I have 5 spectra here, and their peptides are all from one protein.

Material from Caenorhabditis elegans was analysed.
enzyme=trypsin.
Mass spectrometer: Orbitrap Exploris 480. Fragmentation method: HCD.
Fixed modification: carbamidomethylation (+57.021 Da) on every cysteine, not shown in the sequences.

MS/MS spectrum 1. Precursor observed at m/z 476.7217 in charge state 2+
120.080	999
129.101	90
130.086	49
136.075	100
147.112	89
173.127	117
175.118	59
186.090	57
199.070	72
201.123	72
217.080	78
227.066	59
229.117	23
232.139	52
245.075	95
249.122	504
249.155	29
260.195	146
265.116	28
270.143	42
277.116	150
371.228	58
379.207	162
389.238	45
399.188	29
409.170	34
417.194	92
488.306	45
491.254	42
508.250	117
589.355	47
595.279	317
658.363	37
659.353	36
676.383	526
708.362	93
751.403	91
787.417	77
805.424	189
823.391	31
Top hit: EDLSEFGR (prob. 0.99)
Fragment assignments: 120.080: immonium F, 173.127: LS-CO internal, 175.118: y1, 201.123: LS internal, 217.080: a2, 227.066: b2-H2O, 229.117: DL internal, 232.139: y2, 245.075: b2, 249.122: EF-CO internal, 277.116: EF internal, 379.207: y3, 508.250: y4, 595.279: y5, 708.362: y6, 823.391: y7

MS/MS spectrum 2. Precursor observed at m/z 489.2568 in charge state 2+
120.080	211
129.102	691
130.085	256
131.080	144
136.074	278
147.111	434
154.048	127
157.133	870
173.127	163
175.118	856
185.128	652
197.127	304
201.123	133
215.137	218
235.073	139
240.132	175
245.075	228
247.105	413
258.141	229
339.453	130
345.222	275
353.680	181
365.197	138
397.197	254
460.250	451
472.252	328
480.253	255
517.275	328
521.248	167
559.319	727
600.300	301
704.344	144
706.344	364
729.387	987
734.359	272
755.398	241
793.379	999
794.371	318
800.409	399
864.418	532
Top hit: IASM[Oxidation]VDAVR (prob. 0.99)
Fragment assignments: 157.133: a2, 175.118: y1, 185.128: b2, 235.073: SM[Oxidation] internal, 345.222: y3, 353.680: y6 2+, 365.197: y7-CH4SO 2+, 397.197: y7 2+, 460.250: y4, 480.253: parent-H2O 2+, 559.319: y5, 706.344: y6, 729.387: y7-CH4SO, 793.379: y7, 864.418: y8

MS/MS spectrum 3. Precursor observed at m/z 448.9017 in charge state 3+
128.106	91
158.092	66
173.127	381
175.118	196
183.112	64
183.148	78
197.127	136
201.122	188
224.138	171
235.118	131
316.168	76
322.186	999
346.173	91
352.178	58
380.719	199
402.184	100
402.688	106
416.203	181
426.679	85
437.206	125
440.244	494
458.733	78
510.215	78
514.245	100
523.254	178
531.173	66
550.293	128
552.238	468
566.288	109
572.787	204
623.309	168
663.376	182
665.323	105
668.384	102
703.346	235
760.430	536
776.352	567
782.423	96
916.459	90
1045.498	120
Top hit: VTVENVHEYVR (prob. 0.99)
Fragment assignments: 158.092: y1-NH3, 173.127: a2, 175.118: y1, 183.112: b2-H2O, 201.122: b2, 352.178: y5 2+, 458.733: y7 2+, 514.245: y8-H2O 2+, 523.254: y8 2+, 566.288: y4, 572.787: y9 2+, 623.309: y10 2+, 703.346: y5, 916.459: y7, 1045.498: y8

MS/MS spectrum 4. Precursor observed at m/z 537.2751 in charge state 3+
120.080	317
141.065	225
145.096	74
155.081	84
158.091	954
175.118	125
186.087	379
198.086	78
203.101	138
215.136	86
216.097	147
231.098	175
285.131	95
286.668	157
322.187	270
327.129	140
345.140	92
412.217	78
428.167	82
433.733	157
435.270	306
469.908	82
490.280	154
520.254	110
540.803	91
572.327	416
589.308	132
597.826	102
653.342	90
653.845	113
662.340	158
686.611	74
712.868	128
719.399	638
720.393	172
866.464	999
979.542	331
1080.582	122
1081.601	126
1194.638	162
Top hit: NATENTIFFHIFR (prob. 0.99)
Fragment assignments: 120.080: immonium F, 158.091: a2, 175.118: y1, 186.087: b2, 198.086: NT-H2O internal, 203.101: TE-CO internal, 216.097: NT internal, 231.098: TE internal, 285.131: FH internal, 286.668: y4 2+, 322.187: y2, 327.129: TEN-H2O internal, 345.140: TEN internal, 433.733: y6 2+, 435.270: y3, 490.280: y7 2+, 540.803: y8 2+, 572.327: y4, 589.308: y9-NH3 2+, 597.826: y9 2+, 653.342: y10-H2O 2+, 653.845: y10-H2O 2+ isotope, 662.340: y10 2+, 712.868: y11 2+, 719.399: y5, 866.464: y6, 979.542: y7, 1080.582: y8, 1194.638: y9

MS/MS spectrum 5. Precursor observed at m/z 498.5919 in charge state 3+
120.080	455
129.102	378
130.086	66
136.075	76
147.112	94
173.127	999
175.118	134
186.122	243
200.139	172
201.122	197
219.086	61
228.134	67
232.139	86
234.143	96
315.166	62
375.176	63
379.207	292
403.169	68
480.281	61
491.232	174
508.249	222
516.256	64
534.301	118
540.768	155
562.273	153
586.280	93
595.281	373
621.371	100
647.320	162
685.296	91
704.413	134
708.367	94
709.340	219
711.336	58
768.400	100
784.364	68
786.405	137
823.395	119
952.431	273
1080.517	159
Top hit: SLNVKEDLSEFGR (prob. 0.99)
Fragment assignments: 120.080: immonium F, 173.127: a2, 175.118: y1, 200.139: LN-CO internal, 201.122: b2, 228.134: LN internal, 232.139: y2, 315.166: b3, 379.207: y3, 508.249: y4, 540.768: y9 2+, 595.281: y5, 647.320: y11 2+, 708.367: y6, 786.405: b7, 823.395: y7, 952.431: y8, 1080.517: y9

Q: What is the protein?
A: E3 ubiquitin-protein ligase etc-1 (etc-1, O17736).

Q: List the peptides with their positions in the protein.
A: NATENTIFFHIFR (128-140), SLNVKEDLSEFGR (319-331), EDLSEFGR (324-331), VTVENVHEYVR (828-838), IASMVDAVR (849-857).

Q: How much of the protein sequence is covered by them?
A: 46 of 1001 residues covered (5%).